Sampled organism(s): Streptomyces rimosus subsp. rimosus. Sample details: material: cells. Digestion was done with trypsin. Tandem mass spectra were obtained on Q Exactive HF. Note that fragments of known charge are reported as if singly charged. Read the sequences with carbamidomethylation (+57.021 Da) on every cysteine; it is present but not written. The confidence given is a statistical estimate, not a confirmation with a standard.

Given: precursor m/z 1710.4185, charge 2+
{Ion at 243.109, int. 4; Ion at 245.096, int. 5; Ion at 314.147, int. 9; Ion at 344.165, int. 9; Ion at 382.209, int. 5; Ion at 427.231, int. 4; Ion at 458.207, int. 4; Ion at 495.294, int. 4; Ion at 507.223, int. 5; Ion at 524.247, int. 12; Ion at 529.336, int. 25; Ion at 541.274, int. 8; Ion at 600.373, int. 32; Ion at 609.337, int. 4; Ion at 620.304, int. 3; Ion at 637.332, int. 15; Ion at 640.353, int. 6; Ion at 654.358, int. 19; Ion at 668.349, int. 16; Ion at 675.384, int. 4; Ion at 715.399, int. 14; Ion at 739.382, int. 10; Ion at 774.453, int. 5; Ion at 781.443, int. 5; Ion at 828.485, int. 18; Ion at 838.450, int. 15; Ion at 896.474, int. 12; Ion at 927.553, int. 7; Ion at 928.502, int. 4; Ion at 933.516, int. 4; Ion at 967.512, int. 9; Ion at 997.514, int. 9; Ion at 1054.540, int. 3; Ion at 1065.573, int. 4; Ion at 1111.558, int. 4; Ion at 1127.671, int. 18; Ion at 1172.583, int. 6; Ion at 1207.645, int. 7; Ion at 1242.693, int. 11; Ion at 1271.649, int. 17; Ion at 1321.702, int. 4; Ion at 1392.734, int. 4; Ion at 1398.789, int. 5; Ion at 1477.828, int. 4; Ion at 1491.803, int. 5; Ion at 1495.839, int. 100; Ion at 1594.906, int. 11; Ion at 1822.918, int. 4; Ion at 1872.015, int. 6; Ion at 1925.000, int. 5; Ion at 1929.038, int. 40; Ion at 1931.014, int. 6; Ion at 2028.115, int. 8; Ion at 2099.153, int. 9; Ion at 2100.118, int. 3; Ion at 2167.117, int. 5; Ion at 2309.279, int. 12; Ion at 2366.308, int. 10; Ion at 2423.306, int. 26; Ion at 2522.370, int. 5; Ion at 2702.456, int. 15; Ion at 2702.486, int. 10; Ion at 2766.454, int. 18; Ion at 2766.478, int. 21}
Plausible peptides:
1. GGQAINLPM[+15.9949]VGGPIAVGYNVPGVDSLVLDAPTLAK (99%)
Modifications: oxidation on M9 | Theoretical neutral mass: 3418.8170 Da | Explained intensity: 72% | Backbone bonds with an ion: 22 of 34 | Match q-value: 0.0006 | Neutral mass: 3418.822 Da
Annotation:
529.336  y5
600.373  y6
715.399  y7
828.485  y8
927.553  y9
1127.671  y11
1242.693  y12
1398.789  y14
1495.839  y15
1594.906  y16
1872.015  y18
1929.038  y19
2028.115  y20
2099.153  y21
2309.279  y23
2366.308  y24
2423.306  y25
2766.478  y28
243.109  b3
314.147  b4
427.231  b5
541.274  b6
654.358  b7
997.514  b10
1054.540  b11
1111.558  b12
1321.702  b14
1392.734  b15
1491.803  b16
1925.000  b20
1477.828  y15-H2O
2702.486  y28-CH4SO
524.247  b6-NH3
637.332  b7-NH3
933.516  b10-CH4SO
245.096  PM[+15.9949] internal
344.165  PM[+15.9949]V internal
458.207  PM[+15.9949]VGG internal